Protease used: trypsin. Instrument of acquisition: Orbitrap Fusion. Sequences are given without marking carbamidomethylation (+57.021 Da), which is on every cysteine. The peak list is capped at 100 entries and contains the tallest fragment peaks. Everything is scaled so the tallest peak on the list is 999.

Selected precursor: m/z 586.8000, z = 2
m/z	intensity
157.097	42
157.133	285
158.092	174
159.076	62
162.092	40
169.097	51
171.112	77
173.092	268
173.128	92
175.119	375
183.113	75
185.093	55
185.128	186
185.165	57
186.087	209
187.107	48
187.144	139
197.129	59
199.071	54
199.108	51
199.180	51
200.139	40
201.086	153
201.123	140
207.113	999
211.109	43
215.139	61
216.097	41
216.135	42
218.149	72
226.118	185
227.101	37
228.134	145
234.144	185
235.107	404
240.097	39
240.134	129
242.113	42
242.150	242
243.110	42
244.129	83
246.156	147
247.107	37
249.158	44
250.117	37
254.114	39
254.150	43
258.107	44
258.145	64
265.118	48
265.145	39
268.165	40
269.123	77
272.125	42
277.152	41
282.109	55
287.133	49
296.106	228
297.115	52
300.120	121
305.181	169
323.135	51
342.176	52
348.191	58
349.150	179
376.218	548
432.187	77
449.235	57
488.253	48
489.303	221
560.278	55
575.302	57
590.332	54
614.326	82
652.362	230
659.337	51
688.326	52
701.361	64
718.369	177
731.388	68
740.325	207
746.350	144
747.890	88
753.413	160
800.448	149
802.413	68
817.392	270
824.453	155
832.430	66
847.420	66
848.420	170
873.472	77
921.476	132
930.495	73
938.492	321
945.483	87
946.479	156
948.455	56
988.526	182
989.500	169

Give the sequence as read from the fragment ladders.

Precursor (2+) at m/z 586.8000: neutral mass 1171.585 Da.

With water plus a proton (19.018) as the starting point, the y ladder from the C-terminus reads:
y2 234.144: +215.126 = possibly K + S (order not shown)
y3 305.181: +71.037 = A
y4 376.218: +71.037 = A
y5 489.303: +113.085 = L/I
y6 652.362: +163.059 = Y
y7 753.413: +101.051 = T
y8 824.453: +71.040 = A
y9 938.492: +114.039 = N
Last y -> MH+ (whole peptide): 234.10 = possibly A + Y, or F + S, or H + P (order not shown)

b ions: N-terminus first, starting mass one proton (1.007):
b2 235.107: +234.100 = possibly A + Y, or F + S, or H + P (order not shown)
b3 349.150: +114.043 = N

What the steps support is [234.100]NATYLAA[215.126]; they leave the rest open. Each L may be isoleucine.

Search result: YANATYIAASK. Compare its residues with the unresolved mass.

234.100 Da is YA, whose residues add up to 234.100.
215.126 Da is SK, whose residues add up to 215.127.
Its calculated mass is 1171.587 Da, and the precursor gives 1171.585.

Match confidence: 0.99
Assignments: 207.11 is a2, 376.22 is y4, 235.11 is b2, 938.49 is y9, 652.36 is y6, 489.30 is y5, 234.14 is y2, 349.15 is b3, 305.18 is y3, 753.41 is y7, 824.45 is y8, 269.12 is internal NAT-H2O, 348.19 is internal YIA, 449.24 is internal ATYI, 287.13 is internal NAT, 216.14 is y2-H2O